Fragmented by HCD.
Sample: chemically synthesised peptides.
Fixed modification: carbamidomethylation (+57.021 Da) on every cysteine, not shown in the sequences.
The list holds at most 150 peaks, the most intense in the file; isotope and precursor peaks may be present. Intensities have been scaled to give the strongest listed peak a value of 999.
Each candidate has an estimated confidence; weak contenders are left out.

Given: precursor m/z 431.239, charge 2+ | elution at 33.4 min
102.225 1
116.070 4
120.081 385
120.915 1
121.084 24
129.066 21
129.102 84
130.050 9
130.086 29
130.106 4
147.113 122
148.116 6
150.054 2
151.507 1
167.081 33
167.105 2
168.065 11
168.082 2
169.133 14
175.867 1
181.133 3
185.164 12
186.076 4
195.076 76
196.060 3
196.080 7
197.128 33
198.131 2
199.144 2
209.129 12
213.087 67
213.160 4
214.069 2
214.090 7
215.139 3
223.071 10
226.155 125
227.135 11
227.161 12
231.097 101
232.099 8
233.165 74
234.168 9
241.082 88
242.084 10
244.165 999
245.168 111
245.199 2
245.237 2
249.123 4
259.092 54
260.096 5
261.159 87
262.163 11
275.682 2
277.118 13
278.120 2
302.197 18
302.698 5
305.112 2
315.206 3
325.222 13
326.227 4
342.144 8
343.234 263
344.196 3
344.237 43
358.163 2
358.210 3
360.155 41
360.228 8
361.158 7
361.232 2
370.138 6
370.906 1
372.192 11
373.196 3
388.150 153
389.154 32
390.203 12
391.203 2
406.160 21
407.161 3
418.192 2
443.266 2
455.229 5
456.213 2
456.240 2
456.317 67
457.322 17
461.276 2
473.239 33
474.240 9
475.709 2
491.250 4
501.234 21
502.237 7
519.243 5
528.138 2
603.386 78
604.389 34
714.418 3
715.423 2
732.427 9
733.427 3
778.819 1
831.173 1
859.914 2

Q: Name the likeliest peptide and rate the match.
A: EEFLVPK
Estimated confidence: 0.99

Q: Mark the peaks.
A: 120.08: Imm-F, 121.08: Imm-F M+1, 129.10: y1-H2O+, 130.09: y1-NH3+, 130.11: y1-H2O+ M+1, 147.11: y1+, 148.12: y1+ M+1, 169.13: int. VP-CO, 185.16: int. LV-CO, 197.13: int. VP, 198.13: int. VP M+1, 213.16: int. LV, 226.16: y2-H2O+, 231.10: a2+, 232.10: a2+ M+1, 233.17: int. FL-CO, 234.17: int. FL-CO M+1, 241.08: b2-H2O+, 242.08: b2-H2O+ M+1, 244.17: y2+, 245.17: y2+ M+1, 249.12: int. EF-CO, 259.09: b2+, 260.10: b2+ M+1, 261.16: int. FL, 262.16: int. FL M+1, 277.12: int. EF, 278.12: int. EF M+1, 302.20: y5++, 302.70: y5++ M+1, 325.22: y3-H2O+, 326.23: y3-H2O+ M+1, 343.23: y3+, 344.24: y3+ M+1, 360.23: int. FLV, 361.23: int. FLV M+1, 372.19: int. EFL-H2O, 373.20: int. EFL-H2O M+1, 388.15: b3-H2O+, 389.15: b3-H2O+ M+1, 390.20: int. EFL, 391.20: int. EFL M+1, 406.16: b3+, 407.16: b3+ M+1, 456.32: y4+, 457.32: y4+ M+1, 491.25: a4+, 501.23: b4-H2O+, 502.24: b4-H2O+ M+1, 519.24: b4+, 603.39: y5+, 604.39: y5+ M+1, 714.42: y6-H2O+, 715.42: y6-H2O+ M+1, 732.43: y6+, 733.43: y6+ M+1

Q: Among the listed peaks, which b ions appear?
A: b2, b3 and b4.

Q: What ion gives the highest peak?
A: m/z: 244.165 | Ion: y2+ | Description: the last 2 residues (PK), charge 1+

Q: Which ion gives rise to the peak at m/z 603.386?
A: Identity of m/z 603.386: y5+ - the last 5 residues (FLVPK), charge 1+.

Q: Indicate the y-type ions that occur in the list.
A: y1, y2, y3, y4, y5 and y6.